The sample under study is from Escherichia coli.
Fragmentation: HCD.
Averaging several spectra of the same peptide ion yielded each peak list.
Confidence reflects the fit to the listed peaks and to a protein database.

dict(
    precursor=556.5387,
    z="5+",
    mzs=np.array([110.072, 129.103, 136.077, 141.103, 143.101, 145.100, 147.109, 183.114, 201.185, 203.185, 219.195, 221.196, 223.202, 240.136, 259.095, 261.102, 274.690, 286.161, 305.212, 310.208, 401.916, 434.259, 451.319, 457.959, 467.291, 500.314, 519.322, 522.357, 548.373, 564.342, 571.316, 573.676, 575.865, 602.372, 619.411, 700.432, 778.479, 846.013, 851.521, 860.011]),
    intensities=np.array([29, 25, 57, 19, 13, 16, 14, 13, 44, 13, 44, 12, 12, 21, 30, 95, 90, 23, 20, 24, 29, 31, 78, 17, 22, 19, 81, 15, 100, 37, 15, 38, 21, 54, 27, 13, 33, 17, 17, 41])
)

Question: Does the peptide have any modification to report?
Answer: Yes, it has an iTRAQ 8-plex tag on the N-terminus, an iTRAQ 8-plex tag on K5 and an iTRAQ 8-plex tag on K18.

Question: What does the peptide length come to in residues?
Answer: Its length is 18 residues.

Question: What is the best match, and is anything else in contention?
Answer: (itraq8)-EHVTK(itraq8)PVVGYIAGVTAPK(itraq8)
Confidence: very high

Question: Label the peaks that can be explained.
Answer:
110.072,imm(H)
136.077,imm(Y)
274.690,y2²⁺
286.161,b2²⁺
305.212,tag ion
310.208,y3²⁺
401.916,b5³⁺
434.259,b1
451.319,y1
467.291,b7³⁺
500.314,b8³⁺
519.322,b9³⁺
548.373,y2
571.316,b2
573.676,b10³⁺
602.372,b5²⁺
619.411,y3
700.432,b7²⁺
778.479,b9²⁺
860.011,b10²⁺

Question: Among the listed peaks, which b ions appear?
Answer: b1, b2, b5, b7, b8, b9 and b10.

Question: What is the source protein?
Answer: Succinate--CoA ligase [ADP-forming] subunit alpha (sucD, P0AGE9), residues 224 to 241.

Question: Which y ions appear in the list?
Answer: y1, y2 and y3.